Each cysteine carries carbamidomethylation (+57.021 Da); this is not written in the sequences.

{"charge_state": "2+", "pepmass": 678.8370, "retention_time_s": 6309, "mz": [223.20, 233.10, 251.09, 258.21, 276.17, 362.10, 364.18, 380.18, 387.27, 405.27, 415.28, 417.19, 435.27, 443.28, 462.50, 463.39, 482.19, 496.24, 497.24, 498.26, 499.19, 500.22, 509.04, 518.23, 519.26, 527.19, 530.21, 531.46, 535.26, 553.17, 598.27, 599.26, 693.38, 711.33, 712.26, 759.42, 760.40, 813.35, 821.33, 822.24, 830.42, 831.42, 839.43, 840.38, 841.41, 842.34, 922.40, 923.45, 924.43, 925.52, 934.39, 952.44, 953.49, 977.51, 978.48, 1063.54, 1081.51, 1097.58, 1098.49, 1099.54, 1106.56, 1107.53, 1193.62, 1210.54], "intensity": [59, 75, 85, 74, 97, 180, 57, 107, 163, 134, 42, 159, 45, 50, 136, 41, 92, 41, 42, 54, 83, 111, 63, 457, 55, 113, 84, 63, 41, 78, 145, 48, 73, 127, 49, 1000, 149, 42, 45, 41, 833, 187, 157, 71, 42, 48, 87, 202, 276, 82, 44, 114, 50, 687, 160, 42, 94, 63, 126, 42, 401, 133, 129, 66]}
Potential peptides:
1. YSEFALQLEEK | 99%
Modifications: none
Calculated monoisotopic mass: 1355.6609 Da
Explained intensity: 79%
Bond coverage: 10 of 10
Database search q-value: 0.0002
Order taken from the database: none
Annotation: 223.20 = a2 | 233.10 = b2-H2O | 251.09 = b2 | 258.21 = y2-H2O | 276.17 = y2 | 362.10 = b3-H2O | 380.18 = b3 | 387.27 = y3-H2O | 405.27 = y3 | 499.19 = a4 | 500.22 = y4-H2O | 518.23 = y4 | 519.26 = y4 isotope | 527.19 = b4 | 598.27 = b5 | 599.26 = b5 isotope | 693.38 = b6-H2O | 711.33 = b6 | 712.26 = b6 isotope | 759.42 = y6 | 760.40 = y6 isotope | 813.35 = y7-NH3 | 821.33 = b7-H2O | 830.42 = y7 | 831.42 = y7 isotope | 839.43 = b7 | 840.38 = b7 isotope | 924.43 = a8 | 934.39 = b8-H2O | 952.44 = b8 | 953.49 = b8 isotope | 977.51 = y8 | 978.48 = y8 isotope | 1063.54 = b9-H2O | 1081.51 = b9 | 1106.56 = y9 | 1107.53 = y9 isotope | 1193.62 = y10 | 1210.54 = b10

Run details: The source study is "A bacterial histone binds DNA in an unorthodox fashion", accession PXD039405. Experimental condition: organism: Bdellovibrio bacteriovorus; material: cells; extract: sucrose gradient top fraction (soluble cytosolic proteins); method: LTQ Orbitrap Velos, CID, 120 min stepped gradient. The digestion used trypsin. Fragmented by CID. Expect fragment mass errors of up to 0.5 m/z.